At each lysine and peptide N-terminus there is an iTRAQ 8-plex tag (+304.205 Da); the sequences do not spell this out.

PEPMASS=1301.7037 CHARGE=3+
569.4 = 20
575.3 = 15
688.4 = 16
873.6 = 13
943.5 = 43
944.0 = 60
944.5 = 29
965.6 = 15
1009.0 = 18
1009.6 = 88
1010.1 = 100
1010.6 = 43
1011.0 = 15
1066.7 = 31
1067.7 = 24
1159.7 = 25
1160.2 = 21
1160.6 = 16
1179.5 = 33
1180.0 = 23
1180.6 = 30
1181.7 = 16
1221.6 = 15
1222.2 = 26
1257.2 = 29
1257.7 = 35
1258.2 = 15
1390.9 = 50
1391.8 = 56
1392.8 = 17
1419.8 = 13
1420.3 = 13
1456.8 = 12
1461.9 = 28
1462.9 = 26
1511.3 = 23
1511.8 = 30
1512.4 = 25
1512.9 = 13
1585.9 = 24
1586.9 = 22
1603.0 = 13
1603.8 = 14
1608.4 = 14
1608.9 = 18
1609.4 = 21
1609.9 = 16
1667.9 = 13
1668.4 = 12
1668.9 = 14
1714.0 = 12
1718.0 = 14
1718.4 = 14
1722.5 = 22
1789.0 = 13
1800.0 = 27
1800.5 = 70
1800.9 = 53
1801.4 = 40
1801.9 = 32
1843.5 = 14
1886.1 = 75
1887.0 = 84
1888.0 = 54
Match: GVNIGGAGSYIYEKPPTEAPQVTGPIEVPVVR
Confidence: 90%
Modifications: only the fixed ones; Elemental formula: C163[13C]14H284N44[15N]2O52; Calculated mass: 3902.1403 Da; Precursor error: -13.1 ppm; Explained intensity: 40%; Bond coverage: 13 of 31; Order not shown by the fragments: G1-N3, G5-A7, G8-Y12, P16-E18, P20-V22, G24-I26, V28-R32
Peak identities: 569.4 is y5, 575.3 is b3, 688.4 is b4, 873.6 is b7, 944.0 is y18^2, 965.6 is y9, 1009.6 is b14^2, 1066.7 is y10, 1067.7 is y10 isotope, 1159.7 is y19^2, 1221.6 is b18^2, 1257.2 is b19^2, 1390.9 is y13, 1456.8 is b12, 1461.9 is y14, 1462.9 is y14 isotope, 1585.9 is b13, 1586.9 is b13 isotope, 1603.8 is b26^2, 1608.4 is y28^2, 1667.9 is b27^2, 1789.0 is y17, 1886.1 is y18, 1887.0 is y18 isotope

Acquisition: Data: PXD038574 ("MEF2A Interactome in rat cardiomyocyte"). Sample: Rattus norvegicus. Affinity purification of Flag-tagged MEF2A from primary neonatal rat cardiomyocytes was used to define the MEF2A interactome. Experimental condition: strain: Sprague Dawley; material: primary neonatal cardiomyocytes; treatment: anti-Flag immunoprecipitation; medium: DMEM/F12 with 10% fetal bovine serum; mixed conditions: 3 Flag-MEF2A transfected and 3 non-transfected control IPs. enzyme=trypsin. Fragmentation was carried out by CID, with Orbitrap Fusion as the instrument. The fragment scans are low resolution (about ±0.5 m/z).